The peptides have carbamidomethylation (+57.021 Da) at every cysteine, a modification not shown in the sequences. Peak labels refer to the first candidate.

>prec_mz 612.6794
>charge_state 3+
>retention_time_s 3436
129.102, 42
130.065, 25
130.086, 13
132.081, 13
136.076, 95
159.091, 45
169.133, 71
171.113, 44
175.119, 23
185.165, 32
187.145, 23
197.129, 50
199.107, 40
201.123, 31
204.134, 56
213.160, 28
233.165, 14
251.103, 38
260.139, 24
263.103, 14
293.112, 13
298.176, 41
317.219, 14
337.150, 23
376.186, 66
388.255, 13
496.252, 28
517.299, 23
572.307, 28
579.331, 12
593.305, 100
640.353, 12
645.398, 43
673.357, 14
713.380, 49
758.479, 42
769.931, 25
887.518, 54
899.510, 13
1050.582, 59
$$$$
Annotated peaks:
136.08  immonium Y
169.13  internal-PV-CO
171.11  a2
185.17  internal-VL-CO
197.13  internal-PV
199.11  b2
204.13  y2
213.16  internal-VL
263.10  internal-FD
293.11  internal-YE
298.18  b3
317.22  y3
376.19  internal-LFD
388.26  y4
517.30  y5
572.31  internal-PVLFD
645.40  y6
673.36  b6
713.38  y12++
758.48  y7
769.93  y13++
887.52  y8
1050.58  y9
Shortlist:
- TPVLFDIYEIKEAIKG	almost certain
Molecular formula: C87H138N18O25
Calculated monoisotopic mass: 1835.0081 Da
Backbone bonds with an ion: 12 of 15
From protein: Annexin A11 (ANXA11, P50995)
Position in protein: 272-287
Residues whose order the peaks leave open: T1-P2, F5-D6, K15-G16

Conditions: Sample source (organism): Homo sapiens. The sample: material: extracellular vesicles from monocyte-derived macrophages. Spectra were acquired by HCD fragmentation.